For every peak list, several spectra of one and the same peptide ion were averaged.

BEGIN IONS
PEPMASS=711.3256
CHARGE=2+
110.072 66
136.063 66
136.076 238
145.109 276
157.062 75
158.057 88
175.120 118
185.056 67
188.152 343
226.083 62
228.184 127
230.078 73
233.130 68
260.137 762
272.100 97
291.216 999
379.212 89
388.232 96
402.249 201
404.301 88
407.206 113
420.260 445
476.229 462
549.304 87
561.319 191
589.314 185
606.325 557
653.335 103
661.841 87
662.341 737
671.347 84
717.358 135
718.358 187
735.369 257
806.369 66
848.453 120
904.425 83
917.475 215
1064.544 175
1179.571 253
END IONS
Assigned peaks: 291.216 (y1); 420.260 (y2); 549.304 (y3); 606.325 (y4); 735.369 (y5); 848.453 (y6); 260.137 (b1); 407.206 (b2); 402.249 (y2-18); 717.358 (y5-18); 917.475 (y7-98); 1064.544 (y8-98); 476.229 (b3-98); 589.314 (b4-98); 718.358 (b5-98); 904.425 (b7-98); 379.212 (a2); 662.341 (prec-98^2); 145.109 (whole tag)
Leading candidate: [iTRAQ4plex]-DFS[Phospho]LEGEEK[iTRAQ4plex] (99%)
Modifications: an iTRAQ 4-plex tag on the N-terminus, phosphorylation on S3 and an iTRAQ 4-plex tag on K9
Elemental formula: C53[13C]6H93N12[15N]2O24P
Calculated monoisotopic mass: 1420.6367 Da
Bonds covered: 8 of 8
Order not shown by the fragments: none

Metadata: The specimen is from Plasmodium falciparum. Which fragmentation method? HCD.